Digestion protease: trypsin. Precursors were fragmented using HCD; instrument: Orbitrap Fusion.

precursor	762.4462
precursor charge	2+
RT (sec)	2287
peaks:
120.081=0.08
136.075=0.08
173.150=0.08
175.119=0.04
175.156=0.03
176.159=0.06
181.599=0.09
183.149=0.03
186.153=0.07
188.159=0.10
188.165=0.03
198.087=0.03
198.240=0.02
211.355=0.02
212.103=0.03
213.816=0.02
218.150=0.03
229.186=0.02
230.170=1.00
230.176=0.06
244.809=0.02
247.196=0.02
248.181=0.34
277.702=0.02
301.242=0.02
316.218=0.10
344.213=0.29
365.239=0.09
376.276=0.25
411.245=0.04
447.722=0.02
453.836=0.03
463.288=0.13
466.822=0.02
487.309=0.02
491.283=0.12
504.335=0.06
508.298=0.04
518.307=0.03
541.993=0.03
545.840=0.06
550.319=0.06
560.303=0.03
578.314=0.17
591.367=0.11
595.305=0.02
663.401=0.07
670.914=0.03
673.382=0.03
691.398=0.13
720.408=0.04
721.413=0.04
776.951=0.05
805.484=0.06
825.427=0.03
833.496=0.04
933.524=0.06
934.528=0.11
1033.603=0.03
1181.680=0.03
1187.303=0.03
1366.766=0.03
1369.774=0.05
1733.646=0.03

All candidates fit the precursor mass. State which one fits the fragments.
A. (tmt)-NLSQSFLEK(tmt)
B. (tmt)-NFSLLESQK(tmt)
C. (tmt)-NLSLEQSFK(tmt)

B fits best.

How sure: high
Peak assignments:
* 120.081 = Imm-F
* 230.170 = intact tag
* 316.218 = a1
* 344.213 = b1
* 376.276 = y1
* 463.288 = a2
* 487.309 = y2-NH3
* 491.283 = b2
* 504.335 = y2
* 508.298 = y7-H2O++
* 550.319 = a3
* 560.303 = b3-H2O
* 578.314 = b3
* 591.367 = y3
* 663.401 = a4
* 673.382 = b4-H2O
* 691.398 = b4
* 720.408 = y4
* 833.496 = y5
* 933.524 = b6
* 1033.603 = y7